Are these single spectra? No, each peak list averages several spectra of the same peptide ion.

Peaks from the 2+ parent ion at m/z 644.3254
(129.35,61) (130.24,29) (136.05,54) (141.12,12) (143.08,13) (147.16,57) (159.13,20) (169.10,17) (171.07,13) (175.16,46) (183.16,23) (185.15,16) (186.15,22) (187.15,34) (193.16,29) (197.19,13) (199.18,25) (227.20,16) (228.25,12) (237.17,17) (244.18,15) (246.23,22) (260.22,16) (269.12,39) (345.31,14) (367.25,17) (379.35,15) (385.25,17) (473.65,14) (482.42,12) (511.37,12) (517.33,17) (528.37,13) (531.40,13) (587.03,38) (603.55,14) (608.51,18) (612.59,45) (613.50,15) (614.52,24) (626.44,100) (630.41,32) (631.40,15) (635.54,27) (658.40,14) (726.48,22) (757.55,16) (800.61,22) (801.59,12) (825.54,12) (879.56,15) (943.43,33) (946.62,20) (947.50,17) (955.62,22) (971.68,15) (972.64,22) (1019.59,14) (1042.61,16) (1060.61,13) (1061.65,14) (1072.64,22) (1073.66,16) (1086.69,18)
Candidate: HMLEM(ox)VADVVK
Estimated confidence: very strong
Close rivals: none
Theoretical neutral mass: 1286.6363 Da; Share of listed intensity explained: 21%; Order not fixed by the main ion series: H1-M2, L3-E4, A7-D8
Peak annotations: 147.16 y1, 246.23 y2, 269.12 b2, 345.31 y3, 511.37 b4, 531.40 y5, 630.41 y6, 631.40 y6+i, 635.54 prec-H2O(2+), 658.40 b5, 943.43 b8, 1019.59 y9, 1042.61 b9

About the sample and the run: The sample was sourced from Zea mays. Fragmented using HCD. Fragment m/z values are accurate only to about 0.5.